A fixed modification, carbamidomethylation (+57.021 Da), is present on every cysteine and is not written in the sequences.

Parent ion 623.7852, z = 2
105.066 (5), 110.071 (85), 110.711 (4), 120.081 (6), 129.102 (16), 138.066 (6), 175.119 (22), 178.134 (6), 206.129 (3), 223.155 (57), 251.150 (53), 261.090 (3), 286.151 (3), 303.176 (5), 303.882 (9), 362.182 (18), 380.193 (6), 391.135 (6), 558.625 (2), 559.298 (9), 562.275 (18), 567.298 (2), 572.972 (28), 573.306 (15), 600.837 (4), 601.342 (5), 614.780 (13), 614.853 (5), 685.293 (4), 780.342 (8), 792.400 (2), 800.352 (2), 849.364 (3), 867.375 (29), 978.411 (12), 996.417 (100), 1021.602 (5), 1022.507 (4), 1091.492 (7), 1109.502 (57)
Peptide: HLESW[+31.9898]CVQR
ID confidence: high
Modifications: dioxidation on W5 | Chemical formula: C52H79N17O17S | Calculated monoisotopic mass: 1245.5561 Da | Observed mass: 1245.556 Da | Residues whose order the peaks leave open: C6-V7
Assignments: imm H (110.071); y(1) (175.119); a(2) (223.155); b(2) (251.150); y(2)-NH3 (286.151); y(2) (303.176); b(3)-H2O (362.182); b(3) (380.193); y(4) (562.275); precursor-H2O^2 (614.780); b(5) (685.293); y(5) (780.342); y(6)-H2O (849.364); y(6) (867.375); y(7)-H2O (978.411); y(7) (996.417); y(8)-H2O (1091.492); y(8) (1109.502)

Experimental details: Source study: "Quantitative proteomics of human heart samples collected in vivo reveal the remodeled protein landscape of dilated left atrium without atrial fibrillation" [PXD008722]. The sample derives from Homo sapiens. Cleavage enzyme: trypsin. Spectra from Q Exactive, fragmentation method HCD.